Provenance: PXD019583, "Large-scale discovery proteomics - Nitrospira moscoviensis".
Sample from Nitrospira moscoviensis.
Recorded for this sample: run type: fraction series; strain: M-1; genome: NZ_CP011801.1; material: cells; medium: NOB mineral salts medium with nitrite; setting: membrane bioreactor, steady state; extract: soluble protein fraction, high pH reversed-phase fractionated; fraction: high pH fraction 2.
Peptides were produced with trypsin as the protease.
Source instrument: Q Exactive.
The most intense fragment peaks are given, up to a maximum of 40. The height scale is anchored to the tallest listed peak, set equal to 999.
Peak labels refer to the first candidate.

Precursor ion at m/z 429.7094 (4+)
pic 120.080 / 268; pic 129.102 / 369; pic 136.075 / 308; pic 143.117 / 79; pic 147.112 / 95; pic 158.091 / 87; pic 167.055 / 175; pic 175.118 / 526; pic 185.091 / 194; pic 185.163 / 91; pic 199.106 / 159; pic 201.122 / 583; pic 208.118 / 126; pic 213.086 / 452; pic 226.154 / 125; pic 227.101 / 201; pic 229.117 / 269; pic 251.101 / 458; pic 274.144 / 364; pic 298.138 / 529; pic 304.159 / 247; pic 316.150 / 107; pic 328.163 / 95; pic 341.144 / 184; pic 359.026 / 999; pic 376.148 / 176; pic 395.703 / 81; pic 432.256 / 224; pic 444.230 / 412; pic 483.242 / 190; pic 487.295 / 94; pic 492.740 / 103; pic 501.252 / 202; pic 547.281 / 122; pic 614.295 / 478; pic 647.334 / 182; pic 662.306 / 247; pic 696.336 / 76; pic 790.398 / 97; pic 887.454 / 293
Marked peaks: 136.075 -> immonium Y | 158.091 -> y1-NH3 | 175.118 -> y1 | 208.118 -> y3-NH3++ | 274.144 -> y4++ | 304.159 -> y2 | 341.144 -> internal PEN | 376.148 -> internal PDY | 395.703 -> y6++ | 432.256 -> y3 | 444.230 -> y7++ | 492.740 -> y8-NH3++ | 501.252 -> y8++ | 547.281 -> y4 | 614.295 -> y10++ | 662.306 -> y5 | 790.398 -> y6 | 887.454 -> y7
Candidates:
#1 LPDYPENPKDDKER (0.99)
Formula: C74H114N20O27
Theoretical neutral mass: 1714.8162 Da
Mass error: -4.5 ppm
From protein: Isocitrate dehydrogenase [NADP] (idh, A0A0K2G8E9)
Protein's organism: Nitrospira moscoviensis
Observed mass: 1714.808 Da